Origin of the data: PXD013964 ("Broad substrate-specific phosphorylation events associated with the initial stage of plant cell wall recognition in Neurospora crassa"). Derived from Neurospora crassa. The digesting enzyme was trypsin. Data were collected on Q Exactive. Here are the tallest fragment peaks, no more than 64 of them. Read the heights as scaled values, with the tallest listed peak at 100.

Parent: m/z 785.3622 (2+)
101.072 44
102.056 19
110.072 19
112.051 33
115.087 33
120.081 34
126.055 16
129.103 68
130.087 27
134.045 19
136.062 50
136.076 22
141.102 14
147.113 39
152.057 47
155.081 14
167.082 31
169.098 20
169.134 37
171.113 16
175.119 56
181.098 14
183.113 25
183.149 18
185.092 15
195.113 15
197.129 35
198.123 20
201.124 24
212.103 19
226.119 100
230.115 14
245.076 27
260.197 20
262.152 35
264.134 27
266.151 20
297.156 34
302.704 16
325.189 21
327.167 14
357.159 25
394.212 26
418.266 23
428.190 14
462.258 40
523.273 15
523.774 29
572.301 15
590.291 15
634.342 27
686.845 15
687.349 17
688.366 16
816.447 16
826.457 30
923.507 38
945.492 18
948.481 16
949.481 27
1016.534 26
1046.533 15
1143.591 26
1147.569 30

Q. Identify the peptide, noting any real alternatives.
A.
* VPQMAES(+79.97)ISEGTLK, probability 0.98

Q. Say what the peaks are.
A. imm Q at 101.072, imm E at 102.056, y1-H2O at 129.103, y1-NH3 at 130.087, y1 at 147.113, a2 at 169.134, b2 at 197.129, y2 at 260.197, b3 at 325.189, y4 at 418.266, y6 at 634.342, y13-H3PO4(2+) at 686.845, y13-H3PO4(2+) iso1 at 687.349, y8-H3PO4 at 816.447, y9-H3PO4 at 945.492, y10-H3PO4 at 1016.534, y11-H3PO4 at 1147.569